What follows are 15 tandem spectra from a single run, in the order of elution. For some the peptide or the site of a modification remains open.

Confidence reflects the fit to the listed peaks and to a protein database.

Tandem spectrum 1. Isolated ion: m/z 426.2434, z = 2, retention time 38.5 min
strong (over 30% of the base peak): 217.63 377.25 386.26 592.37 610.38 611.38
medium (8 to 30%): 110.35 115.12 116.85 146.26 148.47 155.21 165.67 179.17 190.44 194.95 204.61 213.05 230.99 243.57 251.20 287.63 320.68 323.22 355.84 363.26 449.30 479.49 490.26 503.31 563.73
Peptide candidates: not identified

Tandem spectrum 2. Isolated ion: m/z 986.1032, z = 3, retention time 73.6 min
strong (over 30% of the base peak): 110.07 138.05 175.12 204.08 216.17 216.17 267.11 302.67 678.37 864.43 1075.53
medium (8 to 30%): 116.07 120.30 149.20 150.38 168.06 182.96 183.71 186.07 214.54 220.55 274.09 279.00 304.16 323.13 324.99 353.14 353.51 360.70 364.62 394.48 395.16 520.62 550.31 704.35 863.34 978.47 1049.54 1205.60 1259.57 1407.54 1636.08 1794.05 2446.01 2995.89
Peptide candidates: none found

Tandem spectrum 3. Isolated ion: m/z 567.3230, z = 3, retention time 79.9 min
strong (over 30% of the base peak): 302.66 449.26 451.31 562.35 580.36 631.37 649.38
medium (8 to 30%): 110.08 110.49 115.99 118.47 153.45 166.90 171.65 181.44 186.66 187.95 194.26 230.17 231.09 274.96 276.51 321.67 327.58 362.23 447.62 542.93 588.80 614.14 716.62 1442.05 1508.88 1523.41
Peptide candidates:
#1 [+304.2071]-GSISIQTEEK[+304.2071]	98%
Matched peaks:
231.09 int(TE)
362.23 b1
449.26 b2
451.31 y1
562.35 b3
580.36 y2
631.37 b4-H2O
649.38 b4

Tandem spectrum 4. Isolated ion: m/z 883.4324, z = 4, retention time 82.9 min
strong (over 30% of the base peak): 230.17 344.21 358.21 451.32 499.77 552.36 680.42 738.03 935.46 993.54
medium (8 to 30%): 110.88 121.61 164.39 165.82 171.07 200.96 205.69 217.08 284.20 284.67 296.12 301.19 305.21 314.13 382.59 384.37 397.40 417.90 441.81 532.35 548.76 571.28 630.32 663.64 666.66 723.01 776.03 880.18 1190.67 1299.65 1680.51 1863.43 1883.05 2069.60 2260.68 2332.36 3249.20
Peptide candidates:
#1 [+304.2071]-RAS[+79.9663]NPADVSDLRADDQVNQTPSEQTK[+304.2071]	90%
Matched peaks:
296.12 int(PSE-H2O)
301.19 b3-H3PO4^2
305.21 intact tag
314.13 int(PSE)
358.21 b4-H3PO4^2
451.32 y1
499.77 b7-H3PO4^2
532.35 b2
548.76 b7^2
552.36 y2
680.42 y3
935.46 b15-H3PO4^2
993.54 y6
1299.65 b10-H3PO4

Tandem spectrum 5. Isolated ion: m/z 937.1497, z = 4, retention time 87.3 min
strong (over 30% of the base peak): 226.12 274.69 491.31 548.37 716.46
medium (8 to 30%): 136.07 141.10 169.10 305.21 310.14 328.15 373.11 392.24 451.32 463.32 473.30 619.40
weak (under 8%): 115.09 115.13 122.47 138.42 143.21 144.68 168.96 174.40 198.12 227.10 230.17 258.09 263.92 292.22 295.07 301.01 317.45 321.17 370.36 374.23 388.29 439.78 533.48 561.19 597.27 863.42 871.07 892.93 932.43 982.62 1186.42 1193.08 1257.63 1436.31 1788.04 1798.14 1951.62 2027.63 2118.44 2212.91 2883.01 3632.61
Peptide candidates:
#1 [+304.2071]-SVPC[+57.0215]DSNEANEM[+15.9949]M[+15.9949]PETSSGYS[+79.9663]DPQPAPK[+304.2071]	30%
#2 [+304.2071]-SVPC[+57.0215]DSNEANEM[+15.9949]M[+15.9949]PETS[+79.9663]SGYSDPQPAPK[+304.2071]	20%
#3 [+304.2071]-SVPC[+57.0215]DSNEANEM[+15.9949]M[+15.9949]PETSS[+79.9663]GYSDPQPAPK[+304.2071]	15%
#4 [+304.2071]-SVPC[+57.0215]DSNEANEM[+15.9949]M[+15.9949]PET[+79.9663]SSGYSDPQPAPK[+304.2071]	10%
The fragments leave the site open.
Matched peaks for the leading candidate:
136.07 Imm-Y
141.10 int(PA-CO)
169.10 int(PA)
198.12 int(PQ-CO)
226.12 int(PQ)
227.10 int(PE)
258.09 int(PC[+57.0215])
274.69 y2^2
295.07 int(M[+15.9949]M[+15.9949])
305.21 intact tag
310.14 int(PET-H2O)
328.15 int(PET)
373.11 int(PC[+57.0215]D)
392.24 b1
451.32 y1
463.32 a2
473.30 b2-H2O
491.31 b2
548.37 y2
619.40 y3
716.46 y4
863.42 b5
932.43 b6-H2O

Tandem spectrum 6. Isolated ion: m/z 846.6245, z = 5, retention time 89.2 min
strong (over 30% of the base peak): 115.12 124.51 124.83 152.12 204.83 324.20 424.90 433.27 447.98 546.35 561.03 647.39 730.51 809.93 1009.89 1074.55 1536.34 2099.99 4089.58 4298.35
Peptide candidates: unknown

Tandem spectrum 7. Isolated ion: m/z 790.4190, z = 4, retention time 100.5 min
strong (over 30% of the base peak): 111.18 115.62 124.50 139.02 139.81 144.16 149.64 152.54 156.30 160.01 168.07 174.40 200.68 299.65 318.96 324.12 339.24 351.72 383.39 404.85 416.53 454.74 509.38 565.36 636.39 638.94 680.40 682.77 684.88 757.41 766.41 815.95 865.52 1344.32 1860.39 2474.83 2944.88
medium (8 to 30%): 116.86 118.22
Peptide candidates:
#1 [+304.2071]-K[+304.2071]QGGSQSSYVLQT[+79.9663]EELVANK[+304.2071]	90%
Matched peaks:
565.36 y2
636.39 y3
684.88 b8^2
757.41 b9-H2O^2
766.41 b9^2
815.95 b10^2

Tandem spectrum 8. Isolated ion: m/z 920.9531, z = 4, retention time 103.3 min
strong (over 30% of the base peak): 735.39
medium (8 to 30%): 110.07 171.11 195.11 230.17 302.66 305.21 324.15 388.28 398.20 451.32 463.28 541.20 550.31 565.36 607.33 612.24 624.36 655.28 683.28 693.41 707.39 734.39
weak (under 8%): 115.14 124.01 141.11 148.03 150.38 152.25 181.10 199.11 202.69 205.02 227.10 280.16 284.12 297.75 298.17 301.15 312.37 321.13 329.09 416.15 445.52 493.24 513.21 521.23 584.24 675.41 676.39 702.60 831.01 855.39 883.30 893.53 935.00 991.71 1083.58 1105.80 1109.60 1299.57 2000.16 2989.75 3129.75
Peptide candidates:
#1 [+304.2071]-GTSGQPPEGC[+57.0215]AAPTVIVS[+79.9663]NHNLTDTVQNK[+304.2071]	80%
#2 [+304.2071]-GTSGQPPEGC[+57.0215]AAPT[+79.9663]VIVSNHNLTDTVQNK[+304.2071]	5%
The fragments leave the site open.
Matched peaks for the leading candidate:
110.07 Imm-H
280.16 int(PTV-H2O)
284.12 int(PEG)
298.17 int(PTV)
305.21 intact tag
324.15 int(PPE)
451.32 y1
463.28 b2
541.20 int(PPEGC[+57.0215])
550.31 b3
565.36 y2
607.33 b4
612.24 int(PPEGC[+57.0215]A)
675.41 y3-H2O
676.39 y3-NH3
693.41 y3
707.39 a5
735.39 b5
893.53 y5
935.00 y14-H3PO4^2
1083.58 y17-H3PO4^2
1109.60 y7

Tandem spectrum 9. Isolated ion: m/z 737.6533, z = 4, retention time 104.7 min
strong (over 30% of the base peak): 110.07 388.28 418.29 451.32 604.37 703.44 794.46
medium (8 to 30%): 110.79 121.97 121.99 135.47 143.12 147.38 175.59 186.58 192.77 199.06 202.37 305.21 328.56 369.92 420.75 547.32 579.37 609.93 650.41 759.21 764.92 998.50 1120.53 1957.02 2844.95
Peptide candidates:
#1 [+304.2071]-LWVHGLSK[+304.2071]EQTS[+79.9663]VSGAQK[+304.2071]	35%
#2 [+304.2071]-LWVHGLS[+79.9663]K[+304.2071]EQTSVSGAQK[+304.2071]	30%
#3 [+304.2071]-LWVHGLSK[+304.2071]EQT[+79.9663]SVSGAQK[+304.2071]	20%
The fragments leave the site open.
Matched peaks for the leading candidate:
110.07 Imm-H
305.21 intact tag
418.29 b1
420.75 b4^2
451.32 y1
579.37 y2
604.37 b2
650.41 y3
703.44 b3
794.46 y5

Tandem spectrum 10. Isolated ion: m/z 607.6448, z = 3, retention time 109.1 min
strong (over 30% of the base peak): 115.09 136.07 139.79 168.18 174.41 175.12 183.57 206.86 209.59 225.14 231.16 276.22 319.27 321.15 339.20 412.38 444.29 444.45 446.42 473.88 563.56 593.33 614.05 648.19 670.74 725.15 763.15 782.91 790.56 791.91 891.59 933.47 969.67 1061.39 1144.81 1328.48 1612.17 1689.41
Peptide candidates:
#1 [+304.2071]-RFS[+79.9663]LPQDVGVYR	70%
Matched peaks:
136.07 Imm-Y
175.12 y1
231.16 b1^2
321.15 y2-NH3
339.20 b3-H3PO4^2
593.33 y5
933.47 y8

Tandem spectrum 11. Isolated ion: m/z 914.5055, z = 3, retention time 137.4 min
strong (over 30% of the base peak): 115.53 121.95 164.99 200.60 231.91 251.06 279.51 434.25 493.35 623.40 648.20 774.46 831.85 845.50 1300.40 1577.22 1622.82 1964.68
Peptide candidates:
#1 [+304.2071]-EINLAPDSSSVVVSGLM[+15.9949]VATK[+304.2071]	60%
Matched peaks:
434.25 b1
623.40 y3
774.46 b4
845.50 b5

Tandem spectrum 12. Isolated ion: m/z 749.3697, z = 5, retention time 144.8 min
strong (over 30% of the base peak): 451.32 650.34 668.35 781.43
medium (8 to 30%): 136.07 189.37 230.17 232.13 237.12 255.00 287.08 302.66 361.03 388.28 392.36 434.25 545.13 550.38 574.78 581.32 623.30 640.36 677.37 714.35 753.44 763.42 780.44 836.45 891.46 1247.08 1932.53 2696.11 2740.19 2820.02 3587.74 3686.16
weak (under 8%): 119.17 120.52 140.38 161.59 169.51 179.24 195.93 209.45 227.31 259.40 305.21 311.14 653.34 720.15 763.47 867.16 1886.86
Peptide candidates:
#1 [+304.2071]-EFSLPPC[+57.0215]VDEK[+304.2071]DVTYSYGLGS[+79.9663]C[+57.0215]VK[+304.2071]	60%
#2 [+304.2071]-EFSLPPC[+57.0215]VDEK[+304.2071]DVTYS[+79.9663]YGLGSC[+57.0215]VK[+304.2071]	10%
#3 [+304.2071]-EFSLPPC[+57.0215]VDEK[+304.2071]DVT[+79.9663]YSYGLGSC[+57.0215]VK[+304.2071]	5%
#4 [+304.2071]-EFSLPPC[+57.0215]VDEK[+304.2071]DVTYSY[+79.9663]GLGSC[+57.0215]VK[+304.2071]	5%
The fragments leave the site open.
Matched peaks for the leading candidate:
136.07 Imm-Y
305.21 intact tag
434.25 b1
451.32 y1
550.38 y2
581.32 b2
640.36 a3
650.34 b3-H2O
668.35 b3
677.37 int(DEK[+304.2071])
753.44 a4
763.42 b4-H2O
781.43 b4
836.45 y5-H3PO4

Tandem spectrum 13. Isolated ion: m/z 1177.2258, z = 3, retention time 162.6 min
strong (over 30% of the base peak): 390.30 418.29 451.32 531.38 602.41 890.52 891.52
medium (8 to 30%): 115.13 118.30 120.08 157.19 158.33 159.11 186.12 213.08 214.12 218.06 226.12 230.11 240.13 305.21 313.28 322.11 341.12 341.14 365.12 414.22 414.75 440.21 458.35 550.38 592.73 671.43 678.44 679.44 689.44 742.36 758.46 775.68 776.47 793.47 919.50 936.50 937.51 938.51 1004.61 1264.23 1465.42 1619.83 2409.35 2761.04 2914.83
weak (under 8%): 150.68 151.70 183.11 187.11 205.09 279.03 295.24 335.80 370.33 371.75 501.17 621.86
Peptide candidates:
#1 [+304.2071]-ILASSC[+57.0215]C[+57.0215]S[+79.9663]SNILGSVNVC[+57.0215]GFEPDQVK[+304.2071]	45%
#2 [+304.2071]-ILASSC[+57.0215]C[+57.0215]SS[+79.9663]NILGSVNVC[+57.0215]GFEPDQVK[+304.2071]	30%
#3 [+304.2071]-ILASSC[+57.0215]C[+57.0215]SSNILGS[+79.9663]VNVC[+57.0215]GFEPDQVK[+304.2071]	10%
The fragments leave the site open.
Matched peaks for the leading candidate:
120.08 Imm-F
159.11 int(SV-CO)
186.12 int(VN-CO)
187.11 int(SV)
205.09 int(GF)
213.08 int(PD)
214.12 int(VN)
218.06 int(C[+57.0215]G)
305.21 intact tag
341.14 int(PDQ)
365.12 int(C[+57.0215]GF)
390.30 a1
418.29 b1
440.21 int(PDQV)
451.32 y1
531.38 b2
550.38 y2
602.41 b3
671.43 b4-H2O
678.44 y3
689.44 b4
758.46 b5-H2O
776.47 b5
793.47 y4
890.52 y5
891.52 y5 isotope
936.50 b6

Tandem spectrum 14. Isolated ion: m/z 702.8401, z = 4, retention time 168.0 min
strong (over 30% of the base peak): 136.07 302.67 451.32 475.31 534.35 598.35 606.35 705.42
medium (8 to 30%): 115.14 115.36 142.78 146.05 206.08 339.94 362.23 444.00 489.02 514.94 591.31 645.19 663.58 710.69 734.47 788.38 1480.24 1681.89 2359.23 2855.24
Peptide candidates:
#1 [+304.2071]-GLMVYANQVASDM[+15.9949]MVS[+79.9663]LM[+15.9949]K[+304.2071]	45%
#2 [+304.2071]-GLMVYANQVAS[+79.9663]DMM[+15.9949]VSLM[+15.9949]K[+304.2071]	20%
#3 [+304.2071]-GLMVYANQVAS[+79.9663]DM[+15.9949]MVSLM[+15.9949]K[+304.2071]	20%
The fragments leave the site open.
Matched peaks for the leading candidate:
136.07 Imm-Y
362.23 b1
451.32 y1
475.31 b2
534.35 y2-CH4SO
598.35 y2
606.35 b3
705.42 b4

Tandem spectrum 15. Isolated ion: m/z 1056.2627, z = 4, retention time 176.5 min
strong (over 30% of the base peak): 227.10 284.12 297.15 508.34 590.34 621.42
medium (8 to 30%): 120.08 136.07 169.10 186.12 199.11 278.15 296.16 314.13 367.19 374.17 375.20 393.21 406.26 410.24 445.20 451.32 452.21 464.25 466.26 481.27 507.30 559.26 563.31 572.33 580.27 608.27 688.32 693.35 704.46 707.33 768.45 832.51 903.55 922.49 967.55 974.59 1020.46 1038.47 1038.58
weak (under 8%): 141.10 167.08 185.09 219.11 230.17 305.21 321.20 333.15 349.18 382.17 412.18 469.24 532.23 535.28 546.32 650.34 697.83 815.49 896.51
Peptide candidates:
#1 [+304.2071]-TTT[+79.9663]PPSS[+79.9663]PPPTAVSPEFAYVPADPAQLAAQM[+15.9949]LGK[+304.2071]	60%
#2 [+304.2071]-TTT[+79.9663]PPS[+79.9663]SPPPTAVSPEFAYVPADPAQLAAQM[+15.9949]LGK[+304.2071]	15%
#3 [+304.2071]-TTT[+79.9663]PPSSPPPTAVS[+79.9663]PEFAYVPADPAQLAAQM[+15.9949]LGK[+304.2071]	5%
The fragments leave the site open.
Matched peaks for the leading candidate:
120.08 Imm-F
136.07 Imm-Y
278.15 int(PPT-H2O)
284.12 int(PAD)
296.16 int(PPT)
297.15 int(PAQ)
305.21 intact tag
314.13 int(SPE)
367.19 int(PPTA)
374.17 int(PEF)
382.17 int(FAY)
393.21 int(PPPT)
406.26 b1
410.24 int(PAQL)
412.18 int(DPAQ)
445.20 int(PEFA)
451.32 y1
452.21 int(PADPA)
464.25 int(PPPTA)
466.26 int(PPTAV)
481.27 int(PAQLA)
507.30 b2
508.34 y2
563.31 int(PPPTAV)
580.27 int(PADPAQ)
590.34 b3-H3PO4
608.27 int(PEFAY)
621.42 y3
688.32 b3
704.46 y4-CH4SO
707.33 int(PEFAYV)
768.45 y4
832.51 y5-CH4SO
896.51 y5
903.55 y6-CH4SO
967.55 y6
974.59 y7-CH4SO
1038.47 b7-H3PO4
1038.58 y7

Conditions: The sample under study is from Homo sapiens. Digestion: trypsin. Fragmentation was carried out by HCD, with Q Exactive as the instrument.